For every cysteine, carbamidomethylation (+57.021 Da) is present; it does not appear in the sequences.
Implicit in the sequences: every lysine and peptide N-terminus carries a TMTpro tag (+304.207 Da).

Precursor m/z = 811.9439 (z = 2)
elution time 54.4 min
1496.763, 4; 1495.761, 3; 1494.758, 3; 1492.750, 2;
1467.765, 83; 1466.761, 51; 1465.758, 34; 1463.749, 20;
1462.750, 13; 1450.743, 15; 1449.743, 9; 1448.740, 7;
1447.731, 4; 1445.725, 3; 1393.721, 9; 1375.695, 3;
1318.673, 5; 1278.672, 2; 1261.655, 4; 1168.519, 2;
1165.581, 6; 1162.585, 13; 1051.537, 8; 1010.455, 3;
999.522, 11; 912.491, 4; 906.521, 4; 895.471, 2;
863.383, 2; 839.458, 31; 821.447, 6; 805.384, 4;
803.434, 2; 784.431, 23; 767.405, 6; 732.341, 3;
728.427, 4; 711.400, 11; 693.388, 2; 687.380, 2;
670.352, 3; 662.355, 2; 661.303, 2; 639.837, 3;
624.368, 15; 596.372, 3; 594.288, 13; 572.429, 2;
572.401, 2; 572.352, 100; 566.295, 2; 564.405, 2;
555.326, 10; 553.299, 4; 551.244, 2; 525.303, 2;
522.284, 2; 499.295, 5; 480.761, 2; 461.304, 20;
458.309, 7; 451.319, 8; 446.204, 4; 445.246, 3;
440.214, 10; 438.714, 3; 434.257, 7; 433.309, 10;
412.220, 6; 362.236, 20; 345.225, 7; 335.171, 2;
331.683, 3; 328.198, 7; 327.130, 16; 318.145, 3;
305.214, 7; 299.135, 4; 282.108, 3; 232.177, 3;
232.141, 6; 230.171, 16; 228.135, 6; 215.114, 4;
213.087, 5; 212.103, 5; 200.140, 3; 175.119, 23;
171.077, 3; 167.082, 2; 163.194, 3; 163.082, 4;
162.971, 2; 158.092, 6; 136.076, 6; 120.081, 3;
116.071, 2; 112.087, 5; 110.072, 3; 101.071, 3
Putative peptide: GVYSQPDNILGR
Assignment confidence: high, 99%
Modifications: only the fixed ones; Error: -1.0 ppm; Matched intensity: 51%; Bonds covered: 11 of 11; Order not shown by the fragments: none
Identified fragments:
imm. Q	101.071
imm. R-NH3	112.087
imm. Y	136.076
y1-NH3	158.092
y1	175.119
int(NI-CO)	200.140
int(PD)	213.087
y2-NH3	215.114
int(NI)	228.135
y2	232.141
intact tag	305.214
int(PDN)	327.130
y3-NH3	328.198
y3	345.225
b1	362.236
a2	433.309
int(PDNI)	440.214
y4	458.309
b2	461.304
int(PDNIL)	553.299
y5-NH3	555.326
y5	572.352
a3	596.372
b3	624.368
y6-NH3	670.352
y6	687.380
b4-H2O	693.388
b4	711.400
y7-NH3	767.405
y7	784.431
prec-NH3 2+	803.434
b5-H2O	821.447
b5	839.458
y8-NH3	895.471
y8	912.491
y9	999.522
b7	1051.537
y10	1162.585
b8	1165.581
y11	1261.655
b9	1278.672
Another precursor seems to contribute: ECPNATCGAGTFMASHFDR (3+, m/z 811.70): b2 594.288, y5 661.303, y6 732.341, b4 805.384, y7 863.383, y8 1010.455, y10 1168.519

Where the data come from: Biological source: Arabidopsis thaliana. Sample conditions: material: seedlings; medium: MS solid medium. Proteins were digested with trypsin. The peptide ions were fragmented by HCD; the mass spectrometer was Q Exactive HF.